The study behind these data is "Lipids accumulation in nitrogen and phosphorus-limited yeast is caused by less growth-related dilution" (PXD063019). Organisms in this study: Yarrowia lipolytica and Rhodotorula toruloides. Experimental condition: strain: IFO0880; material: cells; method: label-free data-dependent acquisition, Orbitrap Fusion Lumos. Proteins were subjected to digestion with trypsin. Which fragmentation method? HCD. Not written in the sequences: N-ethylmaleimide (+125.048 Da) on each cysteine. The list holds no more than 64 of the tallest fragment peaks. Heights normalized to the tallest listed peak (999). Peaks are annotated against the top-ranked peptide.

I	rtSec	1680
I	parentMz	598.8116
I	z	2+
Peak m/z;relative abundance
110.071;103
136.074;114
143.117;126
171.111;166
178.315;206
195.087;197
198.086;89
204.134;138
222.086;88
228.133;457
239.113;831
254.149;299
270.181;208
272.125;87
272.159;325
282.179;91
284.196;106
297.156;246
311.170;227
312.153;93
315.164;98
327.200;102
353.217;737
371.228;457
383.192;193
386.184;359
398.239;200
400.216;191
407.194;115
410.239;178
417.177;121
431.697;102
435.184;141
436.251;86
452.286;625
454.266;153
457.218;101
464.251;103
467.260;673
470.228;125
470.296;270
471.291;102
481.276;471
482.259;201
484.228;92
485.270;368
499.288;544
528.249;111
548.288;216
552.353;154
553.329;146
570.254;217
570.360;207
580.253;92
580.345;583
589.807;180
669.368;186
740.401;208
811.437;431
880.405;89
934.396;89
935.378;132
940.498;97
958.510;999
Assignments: {"y2 +GK": 204.134, "y7": 669.368, "y8 +A": 740.401, "y9 +A": 811.437, "y10 +F": 958.510, "y11 2+ +H": 548.288, "b2 +TH": 239.113, "b3 +F": 386.184, "b4 +A": 457.218, "b5 +A": 528.249, "b9": 880.405, "y4-NH3": 371.228, "y10-H2O": 940.498, "b9-H2O 2+": 431.697, "precursor-H2O 2+": 589.807, "internal SAL-H2O": 254.149, "internal SAL": 272.159, "imm H": 110.071}
Peptide: THFAAGHSALGK (0.99)
Modifications: none
Mass error: -1.0 ppm
Explained intensity: 34%
Backbone bonds with an ion: 7 of 11
Residues the ladder does not order: G6-A9, G11-K12